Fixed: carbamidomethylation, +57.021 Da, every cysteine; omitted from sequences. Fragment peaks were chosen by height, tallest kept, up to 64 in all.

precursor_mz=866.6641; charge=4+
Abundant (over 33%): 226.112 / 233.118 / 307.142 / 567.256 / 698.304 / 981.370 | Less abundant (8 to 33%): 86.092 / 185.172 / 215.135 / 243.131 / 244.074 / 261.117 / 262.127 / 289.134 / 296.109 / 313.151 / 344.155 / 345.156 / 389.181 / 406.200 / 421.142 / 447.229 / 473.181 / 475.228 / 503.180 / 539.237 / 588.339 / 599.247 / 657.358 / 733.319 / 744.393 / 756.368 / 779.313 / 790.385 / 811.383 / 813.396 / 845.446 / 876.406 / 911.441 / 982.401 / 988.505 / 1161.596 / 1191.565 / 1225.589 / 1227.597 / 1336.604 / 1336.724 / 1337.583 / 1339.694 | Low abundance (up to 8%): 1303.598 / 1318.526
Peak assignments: 567.256 [y4], 307.142 [y2], 698.304 [y5], 811.383 [y6], 243.131 [b2], 389.181 [internal-PQY], 744.393 [b6], 215.135 [a2], 845.446 [b7], 406.200 [y6^2], 447.229 [y7-NH3^2], 1225.589 [y10], 289.134 [y2-H2O], 588.339 [internal-PYTLI], 1336.604 [b12]
Possible peptides:
  LELPQYTSSDSDVESPYTLIDSLVLMPYCK	90%
Formula: C154H239N33O53S2
Precursor mass error: -5.5 ppm
Matched intensity: 42%
Backbone bonds with an ion: 9 of 29
Neutral mass: 3462.627 Da

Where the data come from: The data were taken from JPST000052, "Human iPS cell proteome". Sample: Homo sapiens. The sample: strain: 201B7 (induced pluripotent stem cell line); material: cells. The sample was digested using trypsin. The mass spectrometer was TripleTOF 5600.